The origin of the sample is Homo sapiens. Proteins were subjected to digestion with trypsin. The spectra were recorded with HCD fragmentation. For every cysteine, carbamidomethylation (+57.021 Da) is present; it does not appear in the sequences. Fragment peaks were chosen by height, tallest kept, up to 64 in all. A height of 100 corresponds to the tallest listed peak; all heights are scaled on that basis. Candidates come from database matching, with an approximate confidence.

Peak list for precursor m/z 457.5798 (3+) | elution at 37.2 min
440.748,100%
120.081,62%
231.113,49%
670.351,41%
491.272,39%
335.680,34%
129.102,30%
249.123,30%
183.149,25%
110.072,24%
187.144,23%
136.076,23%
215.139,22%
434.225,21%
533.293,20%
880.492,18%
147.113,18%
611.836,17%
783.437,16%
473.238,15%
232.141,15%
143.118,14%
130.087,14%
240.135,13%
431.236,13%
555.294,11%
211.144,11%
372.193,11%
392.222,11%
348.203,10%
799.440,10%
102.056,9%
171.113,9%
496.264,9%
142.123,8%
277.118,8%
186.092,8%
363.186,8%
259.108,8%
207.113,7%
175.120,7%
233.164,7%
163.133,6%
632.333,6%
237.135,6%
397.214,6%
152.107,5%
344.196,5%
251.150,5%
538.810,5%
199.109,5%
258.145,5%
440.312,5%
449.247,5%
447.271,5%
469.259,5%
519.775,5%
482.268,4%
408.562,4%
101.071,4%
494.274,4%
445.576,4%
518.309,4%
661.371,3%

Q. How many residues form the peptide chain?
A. Length: 12 residues.

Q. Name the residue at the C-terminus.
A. Lysine (K).

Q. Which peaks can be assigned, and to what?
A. 147.113 y1 +K; 363.186 y3 +SE; 434.225 y4 +A; 533.293 y5 +V; 670.351 y6 +H; 335.680 y6++; 783.437 y7 +L; 392.222 y7++; 880.492 y8 +P; 440.748 y8++; 491.272 y9++ +T; 277.118 b2 +EF; 469.259 b8++; 129.102 y1-H2O; 130.087 y1-NH3; 258.145 y2-H2O; 482.268 y9-H2O++; 538.810 y10-H2O++; 259.108 b2-H2O; 372.193 b3-H2O; 473.238 b4-H2O; 102.056 a1; 249.123 a2; 143.118 int(VA-CO); 171.113 int(VA); 183.149 int(PL-CO); 187.144 int(LT-CO); 199.109 int(TP); 211.144 int(PL); 215.139 int(LT); 237.135 int(HV); 251.150 int(LH); 348.203 int(PLH); 447.271 int(PLHV); 449.247 int(TPLH); 518.309 int(PLHVA); 110.072 imm. H; 120.081 imm. F

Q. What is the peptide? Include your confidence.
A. EFLTPLHVASEK, probability 90%

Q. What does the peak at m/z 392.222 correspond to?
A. The identity of the m/z 392.222 peak is y7++: the last 7 residues (LHVASEK), charge 2+.

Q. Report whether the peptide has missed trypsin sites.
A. None were missed.

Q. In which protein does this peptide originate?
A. Poly [ADP-ribose] polymerase tankyrase-2 (TNKS2, Q9H2K2), residues 399 to 410.

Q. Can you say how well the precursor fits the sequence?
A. Computed m/z 457.5820, giving -4.8 ppm error.